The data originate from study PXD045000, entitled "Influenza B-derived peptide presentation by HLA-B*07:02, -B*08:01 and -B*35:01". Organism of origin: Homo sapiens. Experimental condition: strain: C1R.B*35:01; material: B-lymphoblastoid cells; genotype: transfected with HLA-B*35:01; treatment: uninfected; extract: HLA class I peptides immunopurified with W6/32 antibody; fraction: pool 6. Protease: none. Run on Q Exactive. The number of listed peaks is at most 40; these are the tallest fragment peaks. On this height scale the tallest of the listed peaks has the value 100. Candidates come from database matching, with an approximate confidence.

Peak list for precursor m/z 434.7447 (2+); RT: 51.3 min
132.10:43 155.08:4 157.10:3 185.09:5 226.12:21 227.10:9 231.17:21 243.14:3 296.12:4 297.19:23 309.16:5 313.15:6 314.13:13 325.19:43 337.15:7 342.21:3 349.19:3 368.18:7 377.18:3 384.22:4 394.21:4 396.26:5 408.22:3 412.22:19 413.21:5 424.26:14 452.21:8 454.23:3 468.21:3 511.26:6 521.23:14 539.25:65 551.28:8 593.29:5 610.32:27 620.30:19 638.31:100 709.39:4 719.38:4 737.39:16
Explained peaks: 132.10 y1 +L, 231.17 y2 +V, 185.09 b2 +SP, 314.13 b3 +E, 468.21 b5 +PG, 539.25 b6 +A, 638.31 b7 +V, 737.39 b8 +V, 296.12 b3-H2O, 521.23 b6-H2O, 620.30 b7-H2O, 719.38 b8-H2O, 157.10 a2, 610.32 a7, 709.39 a8, 155.08 internal-PG, 226.12 internal-PGA, 227.10 internal-PE, 325.19 internal-PGAV, 424.26 internal-PGAVV, 452.21 internal-PEPGA, 551.28 internal-PEPGAV
Top hit: SPEPGAVVL
Match confidence: secure, 99%
Modifications: none; Precursor error: +5.4 ppm; Bond coverage: 6 of 8; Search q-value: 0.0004; Protein match: PALM2-AKAP2 fusion protein (PALM2AKAP2, Q9Y2D5); Neutral mass: 867.475 Da